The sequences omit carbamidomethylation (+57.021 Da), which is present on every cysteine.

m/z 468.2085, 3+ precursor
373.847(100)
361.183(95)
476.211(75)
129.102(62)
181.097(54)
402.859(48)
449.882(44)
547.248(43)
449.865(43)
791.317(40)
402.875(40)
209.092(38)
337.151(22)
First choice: EPQEKEDADGER
Estimated probability: 0.90
Modified residues: none
Monoisotopic mass: 1401.6008 Da
Bond coverage: 4 of 11
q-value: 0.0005
Protein: NF-kappa-B inhibitor epsilon (NFKBIE, O00221)
Taxon: Homo sapiens
Observed mass: 1401.604 Da
Labelled peaks:
mz,ion
181.097,y3^2
209.092,b2-H2O
337.151,b3-H2O
361.183,y3
476.211,y4
547.248,y5
791.317,y7

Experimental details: Organism: Homo sapiens. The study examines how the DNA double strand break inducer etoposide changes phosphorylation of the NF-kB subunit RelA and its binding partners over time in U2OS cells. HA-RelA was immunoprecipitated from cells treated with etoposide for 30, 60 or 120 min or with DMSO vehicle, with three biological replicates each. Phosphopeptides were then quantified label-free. Recorded for this sample: strain: U2OS; material: cells; genotype: stable HA-RelA expression; treatment: etoposide; dose: 50 µM; time: 60 min; medium: DMEM with 10% FBS; extract: anti-HA RelA immunoprecipitation, TiO2 phosphopeptide enrichment. Peptides were produced with trypsin as the protease. Acquisition details: instrument Q Exactive HF, fragmentation HCD.